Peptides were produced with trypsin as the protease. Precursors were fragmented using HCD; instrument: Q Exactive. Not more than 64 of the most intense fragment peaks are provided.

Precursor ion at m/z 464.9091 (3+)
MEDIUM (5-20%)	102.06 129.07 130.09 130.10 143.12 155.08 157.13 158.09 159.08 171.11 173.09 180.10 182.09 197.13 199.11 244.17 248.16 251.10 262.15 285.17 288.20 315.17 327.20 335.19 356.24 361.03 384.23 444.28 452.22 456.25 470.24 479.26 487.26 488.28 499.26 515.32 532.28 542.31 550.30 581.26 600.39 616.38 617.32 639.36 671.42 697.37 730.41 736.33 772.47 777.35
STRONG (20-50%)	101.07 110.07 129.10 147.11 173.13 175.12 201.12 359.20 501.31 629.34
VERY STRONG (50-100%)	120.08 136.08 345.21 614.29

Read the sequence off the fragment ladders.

Neutral mass 1391.705 Da (precursor m/z 464.9091, 3+).

y series from the C-terminal end, starting value H2O + H+ (19.018):
y1 147.11: +128.09 = K
y2 248.16: +101.05 = T
y3 345.21: +97.05 = P
y4 444.28: +99.07 = V
y5 515.32: +71.04 = A
MH+ exceeds the last y ion by 877.39, corresponding to unidentified residues

For the b series, read from the N-terminus and start from a proton (1.007):
b? 285.17: +284.16 = possibly Q + R
b? 384.23: +99.06 = V
b? 499.26: +115.03 = D
b? 614.29: +115.03 = D
b? 777.35: +163.06 = Y

Joining the ladders at b 777.35 and y 515.32: 101.05 = T

These steps get as far as <gap 284.16>VDDYTAVPTK, leaving the gaps open.

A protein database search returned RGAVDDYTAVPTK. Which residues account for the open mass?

- RGA: calculated 284.160, observed 284.16
The whole peptide comes to 1391.704 Da, against 1391.705 measured.

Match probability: 0.99
Assigned peaks: 147.11 -> y(1) | 248.16 -> y(2) | 345.21 -> y(3) | 444.28 -> y(4) | 515.32 -> y(5) | 285.17 -> b(3) | 384.23 -> b(4) | 499.26 -> b(5) | 614.29 -> b(6) | 777.35 -> b(7) | 129.10 -> y(1)-18 | 130.09 -> y(1)-17 | 327.20 -> y(3)-18 | 356.24 -> a(4) | 136.08 -> immonium Y